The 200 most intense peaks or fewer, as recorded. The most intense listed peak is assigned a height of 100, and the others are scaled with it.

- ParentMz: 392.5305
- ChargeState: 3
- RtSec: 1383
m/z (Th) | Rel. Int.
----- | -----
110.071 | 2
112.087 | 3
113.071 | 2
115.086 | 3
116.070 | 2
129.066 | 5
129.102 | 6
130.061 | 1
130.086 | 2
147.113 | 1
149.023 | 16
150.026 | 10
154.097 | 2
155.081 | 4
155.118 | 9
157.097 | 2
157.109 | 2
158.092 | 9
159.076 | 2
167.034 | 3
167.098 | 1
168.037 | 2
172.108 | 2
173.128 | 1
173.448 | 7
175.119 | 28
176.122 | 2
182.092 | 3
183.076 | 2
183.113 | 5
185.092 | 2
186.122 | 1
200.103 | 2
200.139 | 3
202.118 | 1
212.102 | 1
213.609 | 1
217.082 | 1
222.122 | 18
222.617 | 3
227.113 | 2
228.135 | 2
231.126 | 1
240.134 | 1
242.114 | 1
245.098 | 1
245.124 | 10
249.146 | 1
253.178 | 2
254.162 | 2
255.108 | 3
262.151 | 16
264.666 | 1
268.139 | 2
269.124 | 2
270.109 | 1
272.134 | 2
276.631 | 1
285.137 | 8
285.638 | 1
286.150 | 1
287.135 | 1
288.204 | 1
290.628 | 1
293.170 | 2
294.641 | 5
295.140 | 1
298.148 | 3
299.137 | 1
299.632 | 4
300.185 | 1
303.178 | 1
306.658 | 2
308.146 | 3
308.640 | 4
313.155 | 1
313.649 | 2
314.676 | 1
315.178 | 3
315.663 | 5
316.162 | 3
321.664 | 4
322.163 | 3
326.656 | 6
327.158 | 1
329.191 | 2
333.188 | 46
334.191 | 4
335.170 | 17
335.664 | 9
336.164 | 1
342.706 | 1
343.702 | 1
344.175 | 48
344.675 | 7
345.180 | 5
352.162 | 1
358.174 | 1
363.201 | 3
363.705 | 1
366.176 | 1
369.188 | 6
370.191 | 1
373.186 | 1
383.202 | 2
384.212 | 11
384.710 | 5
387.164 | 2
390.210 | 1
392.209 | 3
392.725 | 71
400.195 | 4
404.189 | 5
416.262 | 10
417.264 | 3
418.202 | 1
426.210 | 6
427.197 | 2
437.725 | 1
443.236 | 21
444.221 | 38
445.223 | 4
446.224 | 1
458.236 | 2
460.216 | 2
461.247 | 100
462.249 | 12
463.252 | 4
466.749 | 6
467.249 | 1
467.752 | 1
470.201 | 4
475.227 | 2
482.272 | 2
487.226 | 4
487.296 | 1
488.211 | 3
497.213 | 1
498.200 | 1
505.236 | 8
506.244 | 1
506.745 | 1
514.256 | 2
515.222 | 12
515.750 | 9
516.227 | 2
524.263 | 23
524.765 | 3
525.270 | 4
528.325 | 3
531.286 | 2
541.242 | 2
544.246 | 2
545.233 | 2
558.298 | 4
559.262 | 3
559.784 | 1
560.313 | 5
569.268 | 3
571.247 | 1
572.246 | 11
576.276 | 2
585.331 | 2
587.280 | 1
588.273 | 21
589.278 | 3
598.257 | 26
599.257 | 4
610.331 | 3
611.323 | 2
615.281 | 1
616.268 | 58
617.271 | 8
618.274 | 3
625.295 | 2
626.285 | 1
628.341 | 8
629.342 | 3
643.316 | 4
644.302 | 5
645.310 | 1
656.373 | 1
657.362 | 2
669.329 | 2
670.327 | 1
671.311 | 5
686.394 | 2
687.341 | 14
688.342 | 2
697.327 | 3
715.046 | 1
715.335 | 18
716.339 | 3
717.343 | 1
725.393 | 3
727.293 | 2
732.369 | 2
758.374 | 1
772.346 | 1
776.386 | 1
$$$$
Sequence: GADRDTVQASR
Match confidence: 99%
Elemental formula: C45H78N18O19
Mass error: +0.5 ppm
Bond coverage: 10 of 10
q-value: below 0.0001
Organism: [Clostridium] asparagiforme
Order not fixed by the main ion series: none
Peak labels: 175.119 [y1+], 262.151 [y2+], 333.188 [y3+], 167.098 [y3++], 461.247 [y4+], 231.126 [y4++], 560.313 [y5+], 776.386 [y7+], 466.749 [y8++], 524.263 [y9++], 559.784 [y10++], 129.066 [b2+], 400.195 [b4+], 515.222 [b5+], 616.268 [b6+], 308.640 [b6++], 715.335 [b7+], 358.174 [b7++], 157.109 [y1-H2O+], 158.092 [y1-NH3+], 245.124 [y2-NH3+], 315.178 [y3-H2O+], 443.236 [y4-H2O+], 444.221 [y4-NH3+], 222.122 [y4-H2O++], 222.617 [y4-NH3++], 758.374 [y7-H2O+], 458.236 [y8-NH3++], 515.750 [y9-NH3++], 497.213 [b5-H2O+], 598.257 [b6-H2O+], 299.632 [b6-H2O++], 697.327 [b7-H2O+], 487.226 [a5+], 588.273 [a6+], 687.341 [a7+], 159.076 [AS internal], 172.108 [QA-CO internal], 200.103 [QA internal], 200.139 [VQ-CO internal], 217.082 [DT internal], 228.135 [VQ internal], 269.124 [QAS-H2O internal], 272.134 [DR internal], 287.135 [QAS internal], 373.186 [RDT internal], 387.164 [DRD internal], 488.211 [DRDT internal], 112.087 [Imm-R-NH3], 176.122 [y1+ isotope], 334.191 [y3+ isotope], 445.223 [y4-NH3+ isotope], 446.224 [y4-NH3+ 2nd isotope], 462.249 [y4+ isotope], 463.252 [y4+ 2nd isotope], 467.249 [y8++ isotope], 467.752 [y8++ 2nd isotope], 516.227 [b5+ isotope], 524.765 [y9++ isotope], 589.278 [a6+ isotope], 599.257 [b6-H2O+ isotope], 617.271 [b6+ isotope], 618.274 [b6+ 2nd isotope], 688.342 [a7+ isotope], 716.339 [b7+ isotope], 717.343 [b7+ 2nd isotope]

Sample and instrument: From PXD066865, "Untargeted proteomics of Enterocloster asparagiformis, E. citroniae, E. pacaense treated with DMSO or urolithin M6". Experimental condition: material: cell lysate; treatment: vehicle (DMSO); time: 4 h. Digestion was done with trypsin. The mass spectrometer was Orbitrap Fusion.